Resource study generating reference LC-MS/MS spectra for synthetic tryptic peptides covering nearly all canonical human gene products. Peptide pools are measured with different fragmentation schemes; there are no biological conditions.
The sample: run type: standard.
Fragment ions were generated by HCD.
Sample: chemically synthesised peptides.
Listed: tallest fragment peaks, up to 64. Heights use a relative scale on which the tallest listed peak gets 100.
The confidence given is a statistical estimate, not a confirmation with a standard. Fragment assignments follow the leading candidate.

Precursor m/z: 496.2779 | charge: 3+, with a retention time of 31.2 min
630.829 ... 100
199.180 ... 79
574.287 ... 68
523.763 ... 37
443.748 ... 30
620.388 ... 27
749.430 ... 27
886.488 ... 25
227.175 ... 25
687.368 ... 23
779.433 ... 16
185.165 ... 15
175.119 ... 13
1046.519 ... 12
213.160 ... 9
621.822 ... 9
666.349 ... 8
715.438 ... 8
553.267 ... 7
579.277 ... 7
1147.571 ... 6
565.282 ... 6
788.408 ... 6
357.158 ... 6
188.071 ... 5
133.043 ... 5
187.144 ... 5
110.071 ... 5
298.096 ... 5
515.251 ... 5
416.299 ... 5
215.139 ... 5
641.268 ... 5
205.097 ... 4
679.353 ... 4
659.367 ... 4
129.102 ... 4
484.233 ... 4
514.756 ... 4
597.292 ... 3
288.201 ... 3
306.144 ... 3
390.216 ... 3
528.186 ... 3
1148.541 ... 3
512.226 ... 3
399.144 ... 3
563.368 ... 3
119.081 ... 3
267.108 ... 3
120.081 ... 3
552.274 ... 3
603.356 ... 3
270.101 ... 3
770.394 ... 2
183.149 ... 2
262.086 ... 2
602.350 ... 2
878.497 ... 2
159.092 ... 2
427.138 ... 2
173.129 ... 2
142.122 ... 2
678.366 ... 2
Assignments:
175.119  y1
288.201  y2
416.299  y3
563.368  y4
620.388  y5
749.430  y6
886.488  y7
443.748  y7 2+
1046.519  y8
523.763  y8 2+
1147.571  y9
574.287  y9 2+
630.829  y10 2+
687.368  y11 2+
227.175  b2
603.356  y5-NH3
514.756  y8-H2O 2+
515.251  y8-NH3 2+
565.282  y9-H2O 2+
621.822  y10-H2O 2+
678.366  y11-H2O 2+
199.180  a2
187.144  internal IT-CO
205.097  internal GF
215.139  internal IT
262.086  internal TC[+57.0215]
267.108  internal HE
270.101  internal C[+57.0215]H-CO
298.096  internal C[+57.0215]H
399.144  internal TC[+57.0215]H
427.138  internal C[+57.0215]HE
512.226  internal ITC[+57.0215]H
528.186  internal TC[+57.0215]HE
110.071  Imm-H
120.081  Imm-F
133.043  Imm-C(cam)
Interpretation: LIITC[+57.0215]HEGFKIR
Est. probability: 0.99
Other possibilities: n/a
PTMs: carbamidomethylation on C5 | Formula: C67H111N19O17S | Theoretical neutral mass: 1485.8126 Da | Share of listed intensity explained: 80% | Bonds covered: 11 of 11 | Neutral mass: 1485.812 Da | Order not shown by the fragments: none